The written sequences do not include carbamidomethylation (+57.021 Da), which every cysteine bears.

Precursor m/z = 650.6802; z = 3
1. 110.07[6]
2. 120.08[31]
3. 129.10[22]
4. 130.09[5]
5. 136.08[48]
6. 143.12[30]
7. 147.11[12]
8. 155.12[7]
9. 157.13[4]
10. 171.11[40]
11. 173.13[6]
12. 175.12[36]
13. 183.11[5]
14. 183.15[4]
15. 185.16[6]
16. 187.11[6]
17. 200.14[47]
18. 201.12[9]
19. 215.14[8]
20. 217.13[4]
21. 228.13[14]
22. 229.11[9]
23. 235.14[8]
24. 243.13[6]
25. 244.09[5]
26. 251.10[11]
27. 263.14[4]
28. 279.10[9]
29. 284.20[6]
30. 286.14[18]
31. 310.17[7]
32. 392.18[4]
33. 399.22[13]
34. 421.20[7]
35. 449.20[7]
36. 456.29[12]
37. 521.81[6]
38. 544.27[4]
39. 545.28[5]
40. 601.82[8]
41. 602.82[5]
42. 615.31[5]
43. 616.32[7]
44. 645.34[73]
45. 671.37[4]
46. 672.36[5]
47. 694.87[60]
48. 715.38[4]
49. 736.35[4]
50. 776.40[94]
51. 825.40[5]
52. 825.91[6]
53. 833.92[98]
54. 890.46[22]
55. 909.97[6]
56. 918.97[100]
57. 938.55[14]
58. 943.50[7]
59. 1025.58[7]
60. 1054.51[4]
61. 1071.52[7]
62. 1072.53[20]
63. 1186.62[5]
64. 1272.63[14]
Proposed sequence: IGLDYVSCSPFRVPIAR [near certain]
Modifications: only the fixed ones
Chemical formula: C88H140N24O24S
Theoretical neutral mass: 1949.0193 Da
Share of listed intensity explained: 73%
Bonds covered: 10 of 16
Order taken from the database: S9-V13, P14-A16
What each peak is: 120.08 -> imm F | 136.08 -> imm Y | 143.12 -> a2 | 171.11 -> b2 | 175.12 -> y1 | 187.11 -> int(VS) | 235.14 -> int(YV-CO) | 251.10 -> int(DY-CO) | 263.14 -> int(YV) | 279.10 -> int(DY) | 284.20 -> b3 | 286.14 -> int(GLD) | 392.18 -> int(LDY) | 399.22 -> b4 | 449.20 -> int(GLDY) | 456.29 -> y4 | 521.81 -> y9^2+ | 544.27 -> b5-H2O | 601.82 -> y10^2+ | 645.34 -> y11^2+ | 694.87 -> y12^2+ | 776.40 -> y13^2+ | 825.40 -> y14-NH3^2+ | 825.91 -> y14-NH3^2+ 13C | 833.92 -> y14^2+ | 890.46 -> y15^2+ | 909.97 -> y16-H2O^2+ | 918.97 -> y16^2+ | 938.55 -> y8-NH3 | 1025.58 -> y9-NH3

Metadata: The digesting enzyme was trypsin. Setup: Orbitrap Exploris 480, HCD.